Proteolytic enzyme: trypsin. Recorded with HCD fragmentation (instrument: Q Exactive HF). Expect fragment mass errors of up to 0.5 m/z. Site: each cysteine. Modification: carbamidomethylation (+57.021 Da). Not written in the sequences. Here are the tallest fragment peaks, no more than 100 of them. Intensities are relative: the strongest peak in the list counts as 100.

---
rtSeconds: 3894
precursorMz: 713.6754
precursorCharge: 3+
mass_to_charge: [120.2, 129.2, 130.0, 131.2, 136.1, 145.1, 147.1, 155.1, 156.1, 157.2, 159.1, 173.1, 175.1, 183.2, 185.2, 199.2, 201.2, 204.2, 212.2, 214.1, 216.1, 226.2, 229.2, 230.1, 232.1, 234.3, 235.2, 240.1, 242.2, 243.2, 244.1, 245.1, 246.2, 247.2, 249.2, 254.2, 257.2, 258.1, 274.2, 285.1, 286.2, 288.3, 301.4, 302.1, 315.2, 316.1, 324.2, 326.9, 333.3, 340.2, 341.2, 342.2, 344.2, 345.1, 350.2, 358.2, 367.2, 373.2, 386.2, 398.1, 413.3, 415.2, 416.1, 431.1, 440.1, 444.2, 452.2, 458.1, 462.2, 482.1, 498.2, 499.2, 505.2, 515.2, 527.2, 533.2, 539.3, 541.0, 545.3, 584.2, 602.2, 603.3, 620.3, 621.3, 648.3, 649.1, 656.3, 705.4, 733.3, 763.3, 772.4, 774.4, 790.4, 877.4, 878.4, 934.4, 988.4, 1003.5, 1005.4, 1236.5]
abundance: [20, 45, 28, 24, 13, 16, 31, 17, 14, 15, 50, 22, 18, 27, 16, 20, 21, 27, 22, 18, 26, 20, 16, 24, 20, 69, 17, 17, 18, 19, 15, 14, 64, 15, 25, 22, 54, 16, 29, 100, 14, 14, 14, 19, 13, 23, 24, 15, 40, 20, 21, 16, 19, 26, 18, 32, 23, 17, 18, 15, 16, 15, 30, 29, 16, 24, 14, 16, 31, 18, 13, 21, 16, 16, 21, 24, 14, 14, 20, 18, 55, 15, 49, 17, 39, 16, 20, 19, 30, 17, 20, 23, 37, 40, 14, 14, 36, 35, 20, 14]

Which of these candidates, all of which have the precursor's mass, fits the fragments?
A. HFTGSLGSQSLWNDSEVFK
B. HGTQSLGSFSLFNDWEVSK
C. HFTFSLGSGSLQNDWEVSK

Option C. Match counts for b and y ions: 6 for A, 12 for B and 19 for C.

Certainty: near certain
Peak assignments:
129.2  y1-H2O
147.1  y1
159.1  W immonium
216.1  y2-H2O
234.3  y2
257.2  a2
285.1  b2
315.2  y3-H2O
333.3  y3
358.2  a3
367.2  b6^2
386.2  b3
444.2  y4-H2O
462.2  y4
515.2  b4-H2O
533.2  b4
602.2  b5-H2O
620.3  b5
621.3  b5 isotope
648.3  y5
649.1  y5 isotope
733.3  b6
763.3  y6
790.4  b7
877.4  y7 or b8
934.4  b9
1003.5  b10-H2O
1005.4  y8